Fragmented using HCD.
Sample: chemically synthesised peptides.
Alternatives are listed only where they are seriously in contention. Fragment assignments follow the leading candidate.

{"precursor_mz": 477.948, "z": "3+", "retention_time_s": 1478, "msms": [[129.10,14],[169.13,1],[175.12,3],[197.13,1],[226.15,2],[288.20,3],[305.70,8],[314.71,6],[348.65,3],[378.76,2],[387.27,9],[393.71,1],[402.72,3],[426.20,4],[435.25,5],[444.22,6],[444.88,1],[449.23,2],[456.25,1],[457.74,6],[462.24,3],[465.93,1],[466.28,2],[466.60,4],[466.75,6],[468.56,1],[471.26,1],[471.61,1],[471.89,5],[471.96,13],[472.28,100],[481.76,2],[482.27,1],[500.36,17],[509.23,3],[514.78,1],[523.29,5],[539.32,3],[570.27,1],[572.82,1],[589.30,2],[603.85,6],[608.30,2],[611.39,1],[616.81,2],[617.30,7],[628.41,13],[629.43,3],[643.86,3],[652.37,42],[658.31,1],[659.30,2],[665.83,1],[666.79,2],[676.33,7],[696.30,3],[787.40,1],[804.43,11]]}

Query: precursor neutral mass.
From (m/z − 1.00728) × 3 we get 1430.822 Da.

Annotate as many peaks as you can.
175.12 [y1]; 288.20 [y2]; 387.27 [y3]; 500.36 [y4]; 628.41 [y5]; 314.71 [y5(2+)]; 378.76 [y6(2+)]; 539.32 [y9(2+)]; 603.85 [y10(2+)]; 652.37 [y11(2+)]; 435.25 [y11(3+)]; 226.15 [b2]; 589.30 [b5]; 676.33 [b6]; 804.43 [b7]; 402.72 [b7(2+)]; 466.75 [b8(2+)]; 523.29 [b9(2+)]; 572.82 [b10(2+)]; 611.39 [y5-NH3]; 643.86 [y11-NH3(2+)]; 658.31 [b6-H2O]; 659.30 [b6-NH3]; 787.40 [b7-NH3]; 393.71 [b7-H2O(2+)]; 457.74 [b8-H2O(2+)]; 514.78 [b9-NH3(2+)]; 472.28 [prec-NH3(3+)]

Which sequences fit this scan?
1) KPESFSKQIVLR (almost certain)